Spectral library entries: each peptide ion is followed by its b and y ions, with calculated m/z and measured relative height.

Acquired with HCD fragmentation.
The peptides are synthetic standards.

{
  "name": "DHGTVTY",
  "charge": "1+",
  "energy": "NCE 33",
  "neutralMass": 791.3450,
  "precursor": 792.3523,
  "peak_mz": [182.081, 253.093, 283.129, 310.115, 411.162, 510.231, 611.278, 677.325],
  "I": [2, 100, 12, 42, 70, 29, 15, 7],
  "assignment": ["y(1)", "b(2)", "y(2)", "b(3)", "b(4)", "b(5)", "b(6)", "y(6)"]
}

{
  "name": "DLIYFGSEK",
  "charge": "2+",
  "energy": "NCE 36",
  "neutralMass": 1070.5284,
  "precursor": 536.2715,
  "peak_mz": [147.113, 229.118, 276.155, 342.202, 363.187, 420.209, 505.266, 567.277, 730.341, 843.425],
  "I": [15, 73, 14, 11, 23, 53, 2, 80, 100, 45],
  "assignment": ["y(1)", "b(2)", "y(2)", "b(3)", "y(3)", "y(4)", "b(4)", "y(5)", "y(6)", "y(7)"]
}

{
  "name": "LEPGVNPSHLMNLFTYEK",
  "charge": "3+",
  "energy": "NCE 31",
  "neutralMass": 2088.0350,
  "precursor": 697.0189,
  "peak_mz": [147.113, 243.134, 276.155, 439.219, 540.266, 648.326, 687.335, 691.842, 740.369, 797.390, 800.419, 846.924, 875.435, 907.451, 914.462, 923.961, 1045.502, 1158.586, 1295.645, 1479.730],
  "I": [11, 41, 10, 16, 16, 13, 21, 5, 41, 29, 7, 11, 42, 2, 20, 100, 34, 22, 10, 15],
  "assignment": ["y(1)", "b(2)", "y(2)", "y(3)", "y(4)", "y(10)²⁺", "y(5)", "y(11)²⁺", "y(12)²⁺", "y(13)²⁺", "y(6)", "y(14)²⁺", "y(15)²⁺", "b(16)²⁺", "y(7)", "y(16)²⁺", "y(8)", "y(9)", "y(10)", "y(12)"]
}

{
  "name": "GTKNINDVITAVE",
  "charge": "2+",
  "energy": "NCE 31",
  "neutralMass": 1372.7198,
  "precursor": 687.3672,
  "peak_mz": [148.060, 159.076, 247.129, 287.171, 318.166, 372.188, 401.214, 419.214, 421.722, 478.264, 514.298, 528.788, 532.298, 564.306, 613.841, 628.341, 743.368, 842.437, 955.521, 1056.568, 1127.605, 1226.674],
  "I": [52, 2, 100, 5, 11, 8, 10, 16, 24, 8, 15, 32, 3, 14, 2, 9, 31, 63, 30, 12, 52, 6],
  "assignment": ["y(1)", "b(2)", "y(2)", "b(3)", "y(3)", "b(7)²⁺", "b(4)", "y(4)", "b(8)²⁺", "b(9)²⁺", "b(5)", "b(10)²⁺", "y(5)", "b(11)²⁺", "b(12)²⁺", "b(6)", "b(7)", "b(8)", "b(9)", "b(10)", "b(11)", "b(12)"]
}